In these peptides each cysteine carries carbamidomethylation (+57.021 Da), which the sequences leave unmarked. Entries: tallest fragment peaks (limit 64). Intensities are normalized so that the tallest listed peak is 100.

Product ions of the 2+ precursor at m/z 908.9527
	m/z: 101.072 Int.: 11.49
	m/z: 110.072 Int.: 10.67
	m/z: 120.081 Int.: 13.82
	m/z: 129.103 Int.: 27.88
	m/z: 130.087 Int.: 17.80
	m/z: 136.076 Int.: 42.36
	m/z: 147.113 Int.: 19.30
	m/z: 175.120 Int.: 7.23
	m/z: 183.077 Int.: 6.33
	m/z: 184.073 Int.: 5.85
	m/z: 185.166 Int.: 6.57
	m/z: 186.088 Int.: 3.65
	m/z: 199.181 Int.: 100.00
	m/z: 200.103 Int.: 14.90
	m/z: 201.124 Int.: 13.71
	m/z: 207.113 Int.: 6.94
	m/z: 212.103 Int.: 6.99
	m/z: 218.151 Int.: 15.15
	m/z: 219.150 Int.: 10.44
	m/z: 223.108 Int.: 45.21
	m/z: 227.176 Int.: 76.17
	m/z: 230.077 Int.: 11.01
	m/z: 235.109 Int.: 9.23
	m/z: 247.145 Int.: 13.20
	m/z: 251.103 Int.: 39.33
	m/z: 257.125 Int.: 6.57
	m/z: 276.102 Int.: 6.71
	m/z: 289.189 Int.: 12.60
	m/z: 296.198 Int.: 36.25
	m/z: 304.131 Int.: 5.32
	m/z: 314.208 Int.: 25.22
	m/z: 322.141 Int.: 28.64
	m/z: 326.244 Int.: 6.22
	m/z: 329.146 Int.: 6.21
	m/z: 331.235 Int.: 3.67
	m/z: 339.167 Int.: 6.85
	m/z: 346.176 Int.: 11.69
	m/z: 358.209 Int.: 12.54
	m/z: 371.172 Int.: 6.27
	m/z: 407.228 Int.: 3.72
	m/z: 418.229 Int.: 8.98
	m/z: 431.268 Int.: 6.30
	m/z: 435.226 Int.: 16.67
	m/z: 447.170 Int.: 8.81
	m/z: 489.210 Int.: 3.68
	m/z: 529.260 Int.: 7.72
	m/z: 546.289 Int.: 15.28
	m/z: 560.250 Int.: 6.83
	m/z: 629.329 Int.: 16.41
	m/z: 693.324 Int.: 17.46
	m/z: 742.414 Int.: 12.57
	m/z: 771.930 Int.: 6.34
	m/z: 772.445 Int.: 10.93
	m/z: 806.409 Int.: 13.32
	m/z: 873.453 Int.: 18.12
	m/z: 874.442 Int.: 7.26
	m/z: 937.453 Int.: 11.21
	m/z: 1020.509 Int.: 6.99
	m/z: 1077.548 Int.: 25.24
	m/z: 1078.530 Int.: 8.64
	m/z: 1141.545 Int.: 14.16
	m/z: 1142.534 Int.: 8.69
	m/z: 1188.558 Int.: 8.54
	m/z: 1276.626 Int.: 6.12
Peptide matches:
1) IISYAQGFMLM[Oxidation]QEAAK 99%
PTMs: oxidation on M11
Molecular formula: C81H129N19O24S2
Theoretical neutral mass: 1815.8899 Da
Precursor mass error: +0.5 ppm
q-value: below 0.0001
Organism: Neurospora crassa
Measured neutral mass: 1815.891 Da
Identified fragments:
imm(Q): 101.072
imm(F): 120.081
y1-H2O: 129.103
y1-NH3: 130.087
imm(Y): 136.076
y1: 147.113
QG internal: 186.088
a2: 199.181
AQ internal: 200.103
y2-NH3: 201.124
YA-CO internal: 207.113
y2: 218.151
SY-CO internal: 223.108
b2: 227.176
YA internal: 235.109
SY internal: 251.103
AQG internal: 257.125
M[Oxidation]Q internal: 276.102
y3: 289.189
b3-H2O: 296.198
SYA-H2O internal: 304.131
b3: 314.208
SYA internal: 322.141
QEA internal: 329.146
y4: 418.229
ISYA internal: 435.226
y5-NH3: 529.260
y5: 546.289
y6-CH4SO: 629.329
y6: 693.324
y7-CH4SO: 742.414
y7: 806.409
y8-CH4SO: 873.453
y8: 937.453
y10-CH4SO: 1077.548
y10: 1141.545

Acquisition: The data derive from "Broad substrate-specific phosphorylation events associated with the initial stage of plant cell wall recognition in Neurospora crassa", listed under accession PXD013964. The biological material was derived from Neurospora crassa. Conditions of this sample: strain: FGSC 2489; genotype: wild type; medium: Vogel's salts, pre-grown on 2% sucrose; treatment: cellobiose; dose: 0.5%; time: 2 minute. The digesting enzyme was trypsin. MS used: Q Exactive.